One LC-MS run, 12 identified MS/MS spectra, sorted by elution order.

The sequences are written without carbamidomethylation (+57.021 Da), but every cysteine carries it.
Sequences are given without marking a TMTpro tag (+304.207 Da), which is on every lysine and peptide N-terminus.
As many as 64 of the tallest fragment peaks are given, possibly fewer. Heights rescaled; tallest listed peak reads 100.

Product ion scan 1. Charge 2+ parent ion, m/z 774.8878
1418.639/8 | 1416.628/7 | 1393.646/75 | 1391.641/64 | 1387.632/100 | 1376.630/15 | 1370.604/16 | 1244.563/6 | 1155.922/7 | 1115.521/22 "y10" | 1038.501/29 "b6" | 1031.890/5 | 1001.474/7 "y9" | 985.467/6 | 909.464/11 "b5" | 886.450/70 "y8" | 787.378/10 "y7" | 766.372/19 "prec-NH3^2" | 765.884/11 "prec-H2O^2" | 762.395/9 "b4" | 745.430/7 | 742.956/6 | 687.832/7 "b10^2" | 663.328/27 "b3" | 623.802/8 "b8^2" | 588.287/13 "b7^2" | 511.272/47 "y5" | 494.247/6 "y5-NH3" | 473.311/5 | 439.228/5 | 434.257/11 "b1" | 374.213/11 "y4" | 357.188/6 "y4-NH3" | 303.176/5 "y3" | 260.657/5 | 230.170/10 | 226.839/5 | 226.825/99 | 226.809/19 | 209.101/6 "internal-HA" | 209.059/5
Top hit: ENDVFEHAGAR
Reliability: 0.99
Error: -2.8 ppm

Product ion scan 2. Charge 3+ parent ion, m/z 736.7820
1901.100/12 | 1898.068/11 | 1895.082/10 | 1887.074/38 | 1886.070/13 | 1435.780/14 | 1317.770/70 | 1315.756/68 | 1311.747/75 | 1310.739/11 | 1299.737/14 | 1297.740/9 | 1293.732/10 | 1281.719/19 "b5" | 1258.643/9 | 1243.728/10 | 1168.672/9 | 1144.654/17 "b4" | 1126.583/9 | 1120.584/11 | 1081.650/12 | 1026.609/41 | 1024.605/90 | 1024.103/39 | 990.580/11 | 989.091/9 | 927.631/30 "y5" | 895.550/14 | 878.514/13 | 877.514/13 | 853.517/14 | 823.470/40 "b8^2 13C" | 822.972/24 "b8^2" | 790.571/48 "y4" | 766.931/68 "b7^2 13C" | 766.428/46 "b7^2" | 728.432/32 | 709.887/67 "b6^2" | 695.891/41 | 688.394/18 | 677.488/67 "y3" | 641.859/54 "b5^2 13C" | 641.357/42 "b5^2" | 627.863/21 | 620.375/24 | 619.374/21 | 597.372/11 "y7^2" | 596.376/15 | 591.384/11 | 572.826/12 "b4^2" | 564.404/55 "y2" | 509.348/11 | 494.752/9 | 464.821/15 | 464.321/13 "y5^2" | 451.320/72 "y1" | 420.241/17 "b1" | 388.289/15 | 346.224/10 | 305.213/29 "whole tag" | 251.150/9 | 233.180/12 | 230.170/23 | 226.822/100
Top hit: DKYEHHLLLK
Reliability: 0.99
Error: -0.3 ppm

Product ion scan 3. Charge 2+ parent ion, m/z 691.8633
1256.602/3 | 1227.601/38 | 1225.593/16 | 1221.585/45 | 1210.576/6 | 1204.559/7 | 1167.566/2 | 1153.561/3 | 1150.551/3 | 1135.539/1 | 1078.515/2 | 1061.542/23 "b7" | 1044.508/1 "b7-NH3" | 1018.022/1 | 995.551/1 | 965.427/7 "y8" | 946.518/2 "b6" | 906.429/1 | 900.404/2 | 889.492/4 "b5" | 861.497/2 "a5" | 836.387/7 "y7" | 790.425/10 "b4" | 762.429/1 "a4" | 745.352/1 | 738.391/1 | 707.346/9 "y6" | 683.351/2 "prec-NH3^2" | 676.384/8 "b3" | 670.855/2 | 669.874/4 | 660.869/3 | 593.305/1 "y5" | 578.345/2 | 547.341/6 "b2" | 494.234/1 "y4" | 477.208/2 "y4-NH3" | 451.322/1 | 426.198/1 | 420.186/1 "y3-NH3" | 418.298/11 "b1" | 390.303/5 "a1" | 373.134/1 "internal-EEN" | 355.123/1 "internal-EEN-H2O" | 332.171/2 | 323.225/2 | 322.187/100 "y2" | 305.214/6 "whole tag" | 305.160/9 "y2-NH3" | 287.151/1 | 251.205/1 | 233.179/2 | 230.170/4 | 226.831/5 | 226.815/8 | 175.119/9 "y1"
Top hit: IEENVGDFR
Reliability: 0.99
Error: -3.0 ppm

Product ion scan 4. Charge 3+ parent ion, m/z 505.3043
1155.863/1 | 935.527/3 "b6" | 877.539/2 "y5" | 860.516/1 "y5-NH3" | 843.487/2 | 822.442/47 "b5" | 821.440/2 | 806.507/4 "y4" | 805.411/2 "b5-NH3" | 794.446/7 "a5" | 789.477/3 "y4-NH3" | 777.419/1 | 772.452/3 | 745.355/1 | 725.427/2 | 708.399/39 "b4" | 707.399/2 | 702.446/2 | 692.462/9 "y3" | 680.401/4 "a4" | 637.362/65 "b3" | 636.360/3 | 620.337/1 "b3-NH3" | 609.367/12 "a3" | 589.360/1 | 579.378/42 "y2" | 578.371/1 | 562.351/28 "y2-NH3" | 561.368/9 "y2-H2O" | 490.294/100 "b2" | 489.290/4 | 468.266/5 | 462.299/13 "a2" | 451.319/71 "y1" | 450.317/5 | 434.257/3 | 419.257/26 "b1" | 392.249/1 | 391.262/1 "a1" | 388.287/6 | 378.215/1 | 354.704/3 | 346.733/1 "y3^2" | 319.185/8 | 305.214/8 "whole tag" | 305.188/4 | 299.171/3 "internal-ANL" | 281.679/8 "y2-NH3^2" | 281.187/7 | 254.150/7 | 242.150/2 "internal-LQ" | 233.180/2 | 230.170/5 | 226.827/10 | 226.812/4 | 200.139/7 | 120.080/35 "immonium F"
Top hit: NAFANLQK
Reliability: 0.99
Error: +0.1 ppm

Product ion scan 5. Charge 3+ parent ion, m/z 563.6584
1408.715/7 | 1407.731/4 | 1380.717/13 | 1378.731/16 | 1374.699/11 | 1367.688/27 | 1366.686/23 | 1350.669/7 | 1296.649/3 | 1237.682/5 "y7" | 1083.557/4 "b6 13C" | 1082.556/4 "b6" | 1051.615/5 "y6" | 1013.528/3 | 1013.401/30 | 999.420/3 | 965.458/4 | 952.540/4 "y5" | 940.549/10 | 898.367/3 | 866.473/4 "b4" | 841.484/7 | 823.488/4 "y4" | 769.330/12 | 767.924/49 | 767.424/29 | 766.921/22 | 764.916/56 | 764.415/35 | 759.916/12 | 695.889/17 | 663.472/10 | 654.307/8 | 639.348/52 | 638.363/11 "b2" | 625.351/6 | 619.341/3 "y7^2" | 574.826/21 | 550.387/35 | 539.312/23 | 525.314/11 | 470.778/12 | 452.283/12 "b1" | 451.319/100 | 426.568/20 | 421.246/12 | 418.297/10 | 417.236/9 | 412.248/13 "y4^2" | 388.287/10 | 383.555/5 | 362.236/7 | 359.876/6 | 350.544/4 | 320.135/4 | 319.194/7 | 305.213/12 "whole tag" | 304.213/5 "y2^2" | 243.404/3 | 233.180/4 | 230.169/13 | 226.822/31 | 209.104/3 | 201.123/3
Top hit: FWVESEKR
Reliability: 0.90
Error: -0.5 ppm

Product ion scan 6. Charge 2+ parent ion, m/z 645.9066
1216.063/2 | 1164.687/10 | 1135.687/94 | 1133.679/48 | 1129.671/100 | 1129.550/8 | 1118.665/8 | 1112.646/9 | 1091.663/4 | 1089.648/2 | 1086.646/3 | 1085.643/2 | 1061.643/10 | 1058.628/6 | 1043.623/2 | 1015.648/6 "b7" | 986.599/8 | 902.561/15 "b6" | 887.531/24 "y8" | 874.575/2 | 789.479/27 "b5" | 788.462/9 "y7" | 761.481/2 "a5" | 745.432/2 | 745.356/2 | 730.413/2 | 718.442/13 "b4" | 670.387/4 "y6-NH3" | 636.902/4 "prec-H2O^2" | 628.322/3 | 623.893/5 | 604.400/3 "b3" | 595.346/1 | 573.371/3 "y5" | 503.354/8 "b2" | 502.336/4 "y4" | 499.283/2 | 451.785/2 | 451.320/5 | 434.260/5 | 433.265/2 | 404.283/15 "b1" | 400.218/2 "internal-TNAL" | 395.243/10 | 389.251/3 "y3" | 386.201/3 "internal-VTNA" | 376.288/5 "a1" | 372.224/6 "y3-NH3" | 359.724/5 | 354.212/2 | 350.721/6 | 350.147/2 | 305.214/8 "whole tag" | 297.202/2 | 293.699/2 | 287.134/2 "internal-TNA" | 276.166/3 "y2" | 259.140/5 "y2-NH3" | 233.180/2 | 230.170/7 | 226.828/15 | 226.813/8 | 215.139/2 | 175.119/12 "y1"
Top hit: VVTNALLTR
Reliability: 0.99
Error: -0.4 ppm

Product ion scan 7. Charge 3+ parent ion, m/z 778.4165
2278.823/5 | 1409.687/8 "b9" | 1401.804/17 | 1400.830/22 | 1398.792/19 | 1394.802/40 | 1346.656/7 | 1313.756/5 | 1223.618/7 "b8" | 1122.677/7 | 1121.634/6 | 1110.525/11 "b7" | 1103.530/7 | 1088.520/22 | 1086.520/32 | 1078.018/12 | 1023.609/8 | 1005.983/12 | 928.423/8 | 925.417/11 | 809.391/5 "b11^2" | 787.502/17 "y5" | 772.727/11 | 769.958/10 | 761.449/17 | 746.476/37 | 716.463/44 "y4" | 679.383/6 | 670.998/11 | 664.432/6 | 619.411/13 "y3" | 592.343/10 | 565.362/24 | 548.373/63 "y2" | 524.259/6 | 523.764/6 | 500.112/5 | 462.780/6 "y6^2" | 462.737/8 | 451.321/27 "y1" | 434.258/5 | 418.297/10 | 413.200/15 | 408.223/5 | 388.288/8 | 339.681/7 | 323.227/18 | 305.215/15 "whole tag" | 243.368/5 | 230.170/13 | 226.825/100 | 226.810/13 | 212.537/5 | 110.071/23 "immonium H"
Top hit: CVNM[Oxidation]VADLWHAPAPK
Reliability: 0.99
Error: -1.7 ppm

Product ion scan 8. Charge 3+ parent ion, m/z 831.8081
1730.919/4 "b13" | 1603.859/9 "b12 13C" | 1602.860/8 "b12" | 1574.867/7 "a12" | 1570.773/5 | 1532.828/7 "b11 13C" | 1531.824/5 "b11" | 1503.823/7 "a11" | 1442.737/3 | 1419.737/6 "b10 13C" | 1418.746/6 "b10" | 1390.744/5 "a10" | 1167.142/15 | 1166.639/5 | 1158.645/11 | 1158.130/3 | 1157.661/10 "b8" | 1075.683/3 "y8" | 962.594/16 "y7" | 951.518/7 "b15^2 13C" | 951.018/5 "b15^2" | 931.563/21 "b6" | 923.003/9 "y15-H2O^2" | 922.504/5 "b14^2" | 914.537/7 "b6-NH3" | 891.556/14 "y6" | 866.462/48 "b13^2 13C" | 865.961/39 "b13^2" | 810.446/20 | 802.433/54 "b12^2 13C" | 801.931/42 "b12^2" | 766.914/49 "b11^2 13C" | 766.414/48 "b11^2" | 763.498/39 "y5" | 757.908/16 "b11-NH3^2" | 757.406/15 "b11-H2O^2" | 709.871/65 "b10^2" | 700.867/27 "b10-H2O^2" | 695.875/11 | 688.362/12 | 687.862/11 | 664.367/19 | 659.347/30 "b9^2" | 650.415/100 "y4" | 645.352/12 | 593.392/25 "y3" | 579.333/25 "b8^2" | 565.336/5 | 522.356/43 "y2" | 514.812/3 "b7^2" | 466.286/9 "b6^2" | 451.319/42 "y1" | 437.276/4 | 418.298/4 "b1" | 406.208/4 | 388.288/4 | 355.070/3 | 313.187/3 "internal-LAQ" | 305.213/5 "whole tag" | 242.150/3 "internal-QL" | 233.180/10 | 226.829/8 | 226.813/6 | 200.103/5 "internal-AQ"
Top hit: LRGSVNPECTLAQLGAAK
Reliability: 0.99
Error: -0.2 ppm

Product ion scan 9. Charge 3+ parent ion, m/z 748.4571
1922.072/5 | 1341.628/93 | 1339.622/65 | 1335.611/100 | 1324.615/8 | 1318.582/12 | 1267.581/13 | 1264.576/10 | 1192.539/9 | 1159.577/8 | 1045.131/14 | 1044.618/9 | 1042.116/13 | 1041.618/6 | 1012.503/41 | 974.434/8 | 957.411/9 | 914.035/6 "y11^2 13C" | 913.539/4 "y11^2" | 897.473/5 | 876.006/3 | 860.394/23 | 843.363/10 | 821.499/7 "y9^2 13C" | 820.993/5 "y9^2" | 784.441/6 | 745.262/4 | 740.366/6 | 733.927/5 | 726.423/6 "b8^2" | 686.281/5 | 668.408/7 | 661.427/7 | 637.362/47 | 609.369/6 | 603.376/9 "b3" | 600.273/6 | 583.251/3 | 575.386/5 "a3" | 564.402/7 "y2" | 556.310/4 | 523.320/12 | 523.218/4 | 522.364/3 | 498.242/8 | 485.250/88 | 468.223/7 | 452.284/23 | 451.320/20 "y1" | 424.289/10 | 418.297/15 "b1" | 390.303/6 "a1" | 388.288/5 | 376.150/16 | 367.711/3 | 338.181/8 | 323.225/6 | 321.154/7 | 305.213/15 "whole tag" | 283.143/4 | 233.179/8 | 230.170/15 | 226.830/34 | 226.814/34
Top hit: IGQPFKGDDILK
Reliability: 0.90
Error: -0.5 ppm
Looks chimeric with: FANPYDFYR, charge 2, m/z 748.88; its peaks: y2 338.181, y3 485.250, b2 523.320, y4 600.273, b3 637.362, y6 860.394, b5 897.473, y7 974.434, b6 1012.503, b7 1159.577

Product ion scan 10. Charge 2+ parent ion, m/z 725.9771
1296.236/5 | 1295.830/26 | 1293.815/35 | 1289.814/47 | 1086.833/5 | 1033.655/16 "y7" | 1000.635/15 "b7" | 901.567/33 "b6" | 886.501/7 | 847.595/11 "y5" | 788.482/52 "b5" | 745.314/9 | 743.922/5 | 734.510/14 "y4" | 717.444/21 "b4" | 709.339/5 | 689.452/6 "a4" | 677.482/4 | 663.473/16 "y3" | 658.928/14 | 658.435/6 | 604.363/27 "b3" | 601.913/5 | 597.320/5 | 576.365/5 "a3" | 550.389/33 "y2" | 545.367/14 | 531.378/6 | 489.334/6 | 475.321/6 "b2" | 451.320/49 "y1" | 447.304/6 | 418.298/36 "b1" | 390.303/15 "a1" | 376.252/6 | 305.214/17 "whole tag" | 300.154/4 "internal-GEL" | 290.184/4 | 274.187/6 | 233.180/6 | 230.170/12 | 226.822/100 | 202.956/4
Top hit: LGELAIVK
Reliability: 0.99
Error: -1.3 ppm

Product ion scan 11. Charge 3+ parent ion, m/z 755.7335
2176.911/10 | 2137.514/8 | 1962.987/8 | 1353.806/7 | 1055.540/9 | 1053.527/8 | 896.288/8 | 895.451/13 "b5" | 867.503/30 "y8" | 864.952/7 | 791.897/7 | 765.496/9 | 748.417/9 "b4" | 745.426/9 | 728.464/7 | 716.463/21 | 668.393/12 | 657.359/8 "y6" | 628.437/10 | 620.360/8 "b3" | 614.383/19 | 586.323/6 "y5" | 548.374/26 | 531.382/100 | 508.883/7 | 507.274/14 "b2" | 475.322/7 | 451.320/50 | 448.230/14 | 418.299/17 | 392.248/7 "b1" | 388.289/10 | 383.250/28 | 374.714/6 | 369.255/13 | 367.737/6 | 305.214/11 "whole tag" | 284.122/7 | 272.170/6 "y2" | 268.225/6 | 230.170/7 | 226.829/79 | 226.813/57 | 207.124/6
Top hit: SDIQM[Oxidation]IFQDPLASLNPR
Reliability: 0.90
Error: -0.4 ppm

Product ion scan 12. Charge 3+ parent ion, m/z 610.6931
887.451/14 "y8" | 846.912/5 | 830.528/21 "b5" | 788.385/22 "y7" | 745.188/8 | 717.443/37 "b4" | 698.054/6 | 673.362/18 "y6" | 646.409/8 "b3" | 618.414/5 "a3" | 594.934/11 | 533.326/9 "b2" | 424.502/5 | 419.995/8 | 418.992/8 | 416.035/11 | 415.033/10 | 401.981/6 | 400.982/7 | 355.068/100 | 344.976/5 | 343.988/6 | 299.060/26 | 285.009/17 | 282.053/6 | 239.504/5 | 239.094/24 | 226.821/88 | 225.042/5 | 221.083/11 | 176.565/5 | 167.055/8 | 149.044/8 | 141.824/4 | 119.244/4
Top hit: LDLALLVDGLQAER
Reliability: 0.99
Error: -0.5 ppm

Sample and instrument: Protease used: trypsin. These spectra were measured on Orbitrap Fusion Lumos.